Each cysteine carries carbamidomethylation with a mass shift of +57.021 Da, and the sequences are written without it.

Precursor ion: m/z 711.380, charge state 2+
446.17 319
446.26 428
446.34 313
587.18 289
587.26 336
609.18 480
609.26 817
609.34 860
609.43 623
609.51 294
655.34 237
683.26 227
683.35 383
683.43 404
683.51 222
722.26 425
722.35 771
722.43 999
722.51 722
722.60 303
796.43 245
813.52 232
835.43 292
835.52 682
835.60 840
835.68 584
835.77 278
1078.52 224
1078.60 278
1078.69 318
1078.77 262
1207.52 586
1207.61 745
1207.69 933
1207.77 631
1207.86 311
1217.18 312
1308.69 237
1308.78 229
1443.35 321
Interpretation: ITENEILYLGEK
P(correct): 0.99
Other contenders: n/a
Modifications: none | Calculated monoisotopic mass: 1420.7450 Da | Intensity explained: 31% | From protein: Uncharacterized protein (TS59_0668, A0AAE2JTA6) | Stretches of unproven order: N4-E5, L9-K12
What each peak is:
y4 446.26
b5 587.26
y5 609.34
b6-NH3 683.26
y6 722.43
b7-NH3 796.43
b7 813.52
y7 835.60
y9 1078.69
y10 1207.69
y11 1308.69

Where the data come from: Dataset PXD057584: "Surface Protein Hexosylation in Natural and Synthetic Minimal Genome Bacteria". Organisms in this study: Mycoplasmoides genitalium G37 and Mycoplasma mycoides subsp. capri str. GM12. Experimental condition: strain: JCVI-Syn3A; material: membrane-enriched cell fraction; genotype: synthetic minimal genome; medium: SP4 medium with 3 mg/mL maltose; time: stationary phase; extract: trypsin/Lys-C digest, C18 cleanup. The protease here was trypsin. Instrument of acquisition: LTQ Orbitrap Velos Pro. Fragment tolerance: 0.5 m/z.